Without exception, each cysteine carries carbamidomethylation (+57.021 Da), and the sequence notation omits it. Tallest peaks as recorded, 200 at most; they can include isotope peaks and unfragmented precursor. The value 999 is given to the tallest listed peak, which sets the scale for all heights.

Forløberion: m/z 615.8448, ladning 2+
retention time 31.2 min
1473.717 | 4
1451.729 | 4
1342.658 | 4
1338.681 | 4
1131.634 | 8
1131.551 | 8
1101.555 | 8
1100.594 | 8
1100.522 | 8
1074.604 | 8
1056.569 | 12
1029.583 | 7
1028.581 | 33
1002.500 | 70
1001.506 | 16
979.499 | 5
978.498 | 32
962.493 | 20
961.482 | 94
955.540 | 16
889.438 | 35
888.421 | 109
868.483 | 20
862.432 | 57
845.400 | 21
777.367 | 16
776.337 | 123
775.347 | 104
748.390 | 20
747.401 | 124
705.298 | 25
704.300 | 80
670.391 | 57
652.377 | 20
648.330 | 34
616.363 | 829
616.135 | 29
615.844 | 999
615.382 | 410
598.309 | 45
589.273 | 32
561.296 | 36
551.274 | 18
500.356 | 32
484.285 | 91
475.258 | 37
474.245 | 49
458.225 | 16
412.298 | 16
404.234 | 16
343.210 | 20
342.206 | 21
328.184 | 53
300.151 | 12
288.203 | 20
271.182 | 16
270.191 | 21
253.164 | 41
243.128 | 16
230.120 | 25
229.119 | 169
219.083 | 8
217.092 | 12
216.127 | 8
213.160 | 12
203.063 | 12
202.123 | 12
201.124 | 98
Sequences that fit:
1. LRVDVSPTSTR, 99%
PTMs: none; Molecular formula: C51H91N17O18; Precursor error: +1.8 ppm; Bonds covered: 7 of 10; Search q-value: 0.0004
Fragment annotation: 561.30 y5, 648.33 y6, 747.40 y7, 862.43 y8, 961.48 y9, 270.19 b2, 484.29 b4, 670.39 b6, 868.48 b8, 1056.57 b10, 845.40 y8-NH3, 253.16 b2-NH3, 652.38 b6-H2O, 615.84 parent++, 962.49 y9 iso1

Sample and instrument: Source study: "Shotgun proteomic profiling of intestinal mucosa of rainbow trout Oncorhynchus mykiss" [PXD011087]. The sample was taken from Oncorhynchus mykiss. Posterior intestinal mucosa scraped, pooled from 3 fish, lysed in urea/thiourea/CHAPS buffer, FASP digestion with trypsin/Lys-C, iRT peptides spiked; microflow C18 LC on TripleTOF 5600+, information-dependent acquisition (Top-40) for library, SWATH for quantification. The proteins were cleaved with trypsin. Data acquired on TripleTOF 5600.